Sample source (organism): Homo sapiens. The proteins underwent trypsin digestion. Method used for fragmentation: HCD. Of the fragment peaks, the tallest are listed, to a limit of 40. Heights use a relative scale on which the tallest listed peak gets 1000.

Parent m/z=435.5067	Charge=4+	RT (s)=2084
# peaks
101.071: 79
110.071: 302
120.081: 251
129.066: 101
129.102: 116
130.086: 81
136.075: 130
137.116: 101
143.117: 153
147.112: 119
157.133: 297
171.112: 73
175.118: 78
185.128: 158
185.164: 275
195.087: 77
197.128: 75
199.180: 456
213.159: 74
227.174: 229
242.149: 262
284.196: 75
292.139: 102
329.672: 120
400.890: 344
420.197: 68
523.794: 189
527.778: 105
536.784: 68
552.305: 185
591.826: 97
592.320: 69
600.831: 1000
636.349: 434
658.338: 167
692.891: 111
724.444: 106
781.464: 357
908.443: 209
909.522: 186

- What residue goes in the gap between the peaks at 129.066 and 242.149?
  The interval measures 113.083 and matches leucine or isoleucine (L/I), residue mass 113.084.

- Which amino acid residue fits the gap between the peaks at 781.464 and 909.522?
  With a residue mass of 128.059, glutamine (Q) matches the gap of 128.058.

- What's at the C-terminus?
  Lysine (K)

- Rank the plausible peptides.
  AGLLLAPGHQGPQRPVK
Posterior probability: 0.99

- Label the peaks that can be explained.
  101.071 [a2] | 110.071 [Imm-H] | 129.066 [b2] | 129.102 [y1-H2O] | 130.086 [y1-NH3] | 143.117 [internal GL-CO] | 147.112 [y1] | 157.133 [internal LA-CO] | 171.112 [internal GL] | 185.128 [internal LA] | 195.087 [internal GH] | 197.128 [internal PV] | 199.180 [internal LL-CO] | 227.174 [internal LL] | 242.149 [b3] | 284.196 [internal GLL] | 292.139 [internal PGH] | 400.890 [y11^3] | 420.197 [internal PGHQ] | 523.794 [y9^2] | 552.305 [y10^2] | 592.320 [y11-NH3^2] | 600.831 [y11^2] | 636.349 [y12^2] | 692.891 [y13^2] | 724.444 [y6] | 781.464 [y7] | 909.522 [y8]

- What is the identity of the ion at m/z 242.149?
  The annotation at m/z 242.149 is b3, which stands for the first 3 residues (AGL), charge 1+.